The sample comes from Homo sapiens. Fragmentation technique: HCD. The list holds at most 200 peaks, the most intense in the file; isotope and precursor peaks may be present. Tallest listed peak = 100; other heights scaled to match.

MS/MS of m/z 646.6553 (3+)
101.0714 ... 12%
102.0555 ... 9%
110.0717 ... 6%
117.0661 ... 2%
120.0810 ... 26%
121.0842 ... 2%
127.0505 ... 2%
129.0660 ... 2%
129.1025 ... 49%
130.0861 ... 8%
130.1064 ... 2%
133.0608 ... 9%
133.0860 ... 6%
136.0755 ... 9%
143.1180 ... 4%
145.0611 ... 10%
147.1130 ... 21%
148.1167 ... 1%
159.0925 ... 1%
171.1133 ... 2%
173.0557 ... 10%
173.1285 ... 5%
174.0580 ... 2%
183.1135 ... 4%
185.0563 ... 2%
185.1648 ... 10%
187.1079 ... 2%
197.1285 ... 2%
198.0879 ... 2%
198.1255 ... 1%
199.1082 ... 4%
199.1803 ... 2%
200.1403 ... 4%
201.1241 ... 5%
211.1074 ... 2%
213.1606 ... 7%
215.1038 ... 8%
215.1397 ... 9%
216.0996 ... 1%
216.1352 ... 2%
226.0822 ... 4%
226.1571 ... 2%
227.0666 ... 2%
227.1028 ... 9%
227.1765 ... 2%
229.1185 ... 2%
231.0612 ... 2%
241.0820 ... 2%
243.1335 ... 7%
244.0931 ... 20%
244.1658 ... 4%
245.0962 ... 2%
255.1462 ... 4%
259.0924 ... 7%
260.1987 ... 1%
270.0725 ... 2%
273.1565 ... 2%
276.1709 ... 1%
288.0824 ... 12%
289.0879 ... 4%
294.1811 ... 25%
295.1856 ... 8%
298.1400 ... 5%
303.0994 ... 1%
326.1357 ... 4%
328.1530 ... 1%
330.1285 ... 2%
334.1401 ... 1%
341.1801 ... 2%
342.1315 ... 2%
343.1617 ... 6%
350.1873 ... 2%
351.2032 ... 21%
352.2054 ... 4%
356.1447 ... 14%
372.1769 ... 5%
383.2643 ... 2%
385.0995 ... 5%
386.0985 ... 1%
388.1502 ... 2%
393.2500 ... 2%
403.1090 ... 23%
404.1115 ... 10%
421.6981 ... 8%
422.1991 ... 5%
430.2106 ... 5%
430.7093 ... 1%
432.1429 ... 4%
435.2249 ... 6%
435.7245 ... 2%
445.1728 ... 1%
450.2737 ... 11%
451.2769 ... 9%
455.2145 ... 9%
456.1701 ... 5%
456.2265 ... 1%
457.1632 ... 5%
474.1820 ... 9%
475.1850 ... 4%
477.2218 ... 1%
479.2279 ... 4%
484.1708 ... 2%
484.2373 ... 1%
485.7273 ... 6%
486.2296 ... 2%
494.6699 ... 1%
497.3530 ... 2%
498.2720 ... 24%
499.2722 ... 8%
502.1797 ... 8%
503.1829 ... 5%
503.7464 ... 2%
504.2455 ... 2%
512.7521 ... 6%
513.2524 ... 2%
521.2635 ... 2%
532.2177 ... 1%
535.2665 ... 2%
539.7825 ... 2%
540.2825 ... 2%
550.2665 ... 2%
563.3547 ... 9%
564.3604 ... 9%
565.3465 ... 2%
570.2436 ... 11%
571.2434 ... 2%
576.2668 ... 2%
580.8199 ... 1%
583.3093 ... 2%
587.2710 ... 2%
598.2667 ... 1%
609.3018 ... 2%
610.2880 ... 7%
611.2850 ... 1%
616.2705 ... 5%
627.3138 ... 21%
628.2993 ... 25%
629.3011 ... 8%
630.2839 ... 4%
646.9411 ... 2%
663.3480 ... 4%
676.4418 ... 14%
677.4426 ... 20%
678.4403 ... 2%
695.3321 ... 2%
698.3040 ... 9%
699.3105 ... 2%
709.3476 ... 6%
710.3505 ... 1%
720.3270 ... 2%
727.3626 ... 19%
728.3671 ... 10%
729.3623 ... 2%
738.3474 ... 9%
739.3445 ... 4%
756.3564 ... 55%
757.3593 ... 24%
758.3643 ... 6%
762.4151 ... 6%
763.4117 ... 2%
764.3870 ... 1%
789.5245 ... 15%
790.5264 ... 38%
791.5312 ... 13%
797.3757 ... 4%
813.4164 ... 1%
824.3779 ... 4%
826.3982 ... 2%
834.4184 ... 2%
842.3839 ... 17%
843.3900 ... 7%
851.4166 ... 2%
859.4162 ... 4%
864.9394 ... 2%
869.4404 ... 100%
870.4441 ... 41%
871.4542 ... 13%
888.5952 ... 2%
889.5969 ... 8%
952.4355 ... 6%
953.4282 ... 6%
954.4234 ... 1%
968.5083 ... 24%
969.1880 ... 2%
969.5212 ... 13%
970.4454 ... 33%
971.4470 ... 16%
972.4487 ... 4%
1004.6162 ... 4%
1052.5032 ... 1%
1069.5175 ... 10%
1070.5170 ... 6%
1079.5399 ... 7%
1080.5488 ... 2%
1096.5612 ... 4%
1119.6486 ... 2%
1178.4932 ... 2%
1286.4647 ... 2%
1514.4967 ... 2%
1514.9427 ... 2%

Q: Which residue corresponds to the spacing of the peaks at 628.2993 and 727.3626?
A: The spacing of 99.0633 matches valine (V), whose residue mass is 99.0684.

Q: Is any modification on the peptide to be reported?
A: Modifications to report: none.

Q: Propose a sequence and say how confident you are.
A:
* GSKPEEVDQVLEEFGFK (99%)

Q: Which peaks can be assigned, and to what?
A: y1 at 147.1130; y2 at 294.1811; y3 at 351.2032; y4 at 498.2720; y5 at 627.3138; y6 at 756.3564; y7 at 869.4404; y7 2+ at 435.2249; y8 at 968.5083; y9 at 1096.5612; b2 at 145.0611; b3 at 273.1565; b6 at 628.2993; b7 at 727.3626; b8 at 842.3839; b8 2+ at 421.6981; b9 at 970.4454; b9 2+ at 485.7273; b10 at 1069.5175; b10 2+ at 535.2665; y1-H2O at 129.1025; y1-NH3 at 130.0861; y2-H2O at 276.1709; y5-H2O at 609.3018; y6-H2O at 738.3474; y9-NH3 at 1079.5399; y9-H2O 2+ at 539.7825; b2-H2O at 127.0505; b3-H2O at 255.1462; b6-H2O at 610.2880; b7-H2O at 709.3476; b8-H2O at 824.3779; b9-H2O at 952.4355; a2 at 117.0661; VL-CO internal at 185.1648; VD-CO internal at 187.1079; SK-H2O internal at 198.1255; PE-CO internal at 199.1082; EV-CO internal at 201.1241; EV-H2O internal at 211.1074; VL internal at 213.1606; VD internal at 215.1038; LE-CO internal at 215.1397; DQ-CO internal at 216.0996; SK internal at 216.1352; KP internal at 226.1571; PE internal at 227.1028; EV internal at 229.1185; EE-H2O internal at 241.0820; LE internal at 243.1335; DQ internal at 244.0931; EE internal at 259.0924; EFG internal at 334.1401; VDQ internal at 343.1617; PEE internal at 356.1447; LEE internal at 372.1769; PEEV internal at 455.2145; KPEE internal at 484.2373; PEEVD internal at 570.2436; PEEVDQ internal at 698.3040; Imm-Q at 101.0714; Imm-E at 102.0555; Imm-F at 120.0810; Imm-F M+1 at 121.0842; y1-H2O M+1 at 130.1064; y1 M+1 at 148.1167; DQ internal M+1 at 245.0962; y2 M+1 at 295.1856; y3 M+1 at 352.2054; b8 2+ M+1 at 422.1991; y7 2+ M+1 at 435.7245; b9 2+ M+1 at 486.2296; y4 M+1 at 499.2722; y9-H2O 2+ M+1 at 540.2825; PEEVD internal M+1 at 571.2434; b6 M+1 at 629.3011; PEEVDQ internal M+1 at 699.3105; b7-H2O M+1 at 710.3505; b7 M+1 at 728.3671; y6-H2O M+1 at 739.3445; y6 M+1 at 757.3593; y6 M+2 at 758.3643; b8 M+1 at 843.3900; y7 M+1 at 870.4441; y7 M+2 at 871.4542; b9 M+1 at 971.4470; b9 M+2 at 972.4487; b10 M+1 at 1070.5170; y9-NH3 M+1 at 1080.5488

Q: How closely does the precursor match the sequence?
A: Error in ppm: +1.2 (calculated m/z 646.6546).